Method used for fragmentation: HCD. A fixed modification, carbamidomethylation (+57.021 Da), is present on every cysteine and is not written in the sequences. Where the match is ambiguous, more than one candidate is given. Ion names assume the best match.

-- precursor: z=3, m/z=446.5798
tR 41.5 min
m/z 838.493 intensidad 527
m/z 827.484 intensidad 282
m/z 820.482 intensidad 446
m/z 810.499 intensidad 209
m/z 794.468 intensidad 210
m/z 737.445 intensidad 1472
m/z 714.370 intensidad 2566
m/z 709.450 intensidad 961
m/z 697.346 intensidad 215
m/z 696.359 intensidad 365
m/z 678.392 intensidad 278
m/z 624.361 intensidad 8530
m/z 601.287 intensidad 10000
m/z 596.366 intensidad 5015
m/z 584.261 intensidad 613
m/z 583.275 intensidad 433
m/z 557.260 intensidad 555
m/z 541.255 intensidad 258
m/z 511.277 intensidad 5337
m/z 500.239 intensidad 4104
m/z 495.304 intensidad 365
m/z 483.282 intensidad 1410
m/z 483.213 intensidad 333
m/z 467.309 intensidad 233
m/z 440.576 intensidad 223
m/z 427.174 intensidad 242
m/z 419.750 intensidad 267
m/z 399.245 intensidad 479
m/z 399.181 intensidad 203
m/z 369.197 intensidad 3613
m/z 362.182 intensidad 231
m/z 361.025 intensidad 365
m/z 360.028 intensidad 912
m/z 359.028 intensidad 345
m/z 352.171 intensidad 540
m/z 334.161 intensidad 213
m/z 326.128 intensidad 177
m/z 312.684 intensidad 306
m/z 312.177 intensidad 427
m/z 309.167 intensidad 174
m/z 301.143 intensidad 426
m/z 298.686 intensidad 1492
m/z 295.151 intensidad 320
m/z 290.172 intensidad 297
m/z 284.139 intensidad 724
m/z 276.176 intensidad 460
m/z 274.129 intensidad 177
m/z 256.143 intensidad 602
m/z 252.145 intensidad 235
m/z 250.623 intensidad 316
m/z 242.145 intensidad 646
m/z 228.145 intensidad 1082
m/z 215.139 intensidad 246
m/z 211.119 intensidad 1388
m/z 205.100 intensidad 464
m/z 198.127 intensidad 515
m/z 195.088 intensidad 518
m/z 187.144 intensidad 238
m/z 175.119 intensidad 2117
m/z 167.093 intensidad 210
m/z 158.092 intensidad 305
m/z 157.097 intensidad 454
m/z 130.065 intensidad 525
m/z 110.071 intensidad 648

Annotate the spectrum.
y1+ +R at 175.12, y2+ +H at 312.18, y3+ +G at 369.20, y4+ +M at 500.24, y4++ at 250.62, y5+ +T at 601.29, y5++ at 301.14, y6+ +I at 714.37, b2+ +AR at 228.15, b4+ +PW at 511.28, b4++ at 256.14, b5+ +I at 624.36, b5++ at 312.68, b6+ +I at 737.45, b7+ +T at 838.49, b7++ at 419.75, y1-NH3+ at 158.09, y2-NH3+ at 295.15, y3-NH3+ at 352.17, y4-NH3+ at 483.21, y5-H2O+ at 583.28, y5-NH3+ at 584.26, y6-H2O+ at 696.36, y6-NH3+ at 697.35, b2-NH3+ at 211.12, b7-H2O+ at 820.48, a4+ at 483.28, a5+ at 596.37, a6+ at 709.45, a7+ at 810.50, precursor-H2O+++ at 440.58, GH-CO internal at 167.09, IT-CO internal at 187.14, GH internal at 195.09, IT internal at 215.14, PW internal at 284.14, MGH internal at 326.13, TMGH internal at 427.17, imm(H) at 110.07

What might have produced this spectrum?
ARPWIITMGHR
ID confidence: 99%

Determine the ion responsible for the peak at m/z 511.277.
At m/z 511.277 the ion is b4+, which denotes the first 4 residues (ARPW), charge 1+.

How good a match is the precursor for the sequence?
That is an error of -0.8 ppm, since the calculated m/z is 446.5802.

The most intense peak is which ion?
m/z: 601.287 | Ion: y5+ | Description: the last 5 residues (TMGHR), charge 1+

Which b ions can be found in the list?
b2, b4, b5, b6 and b7.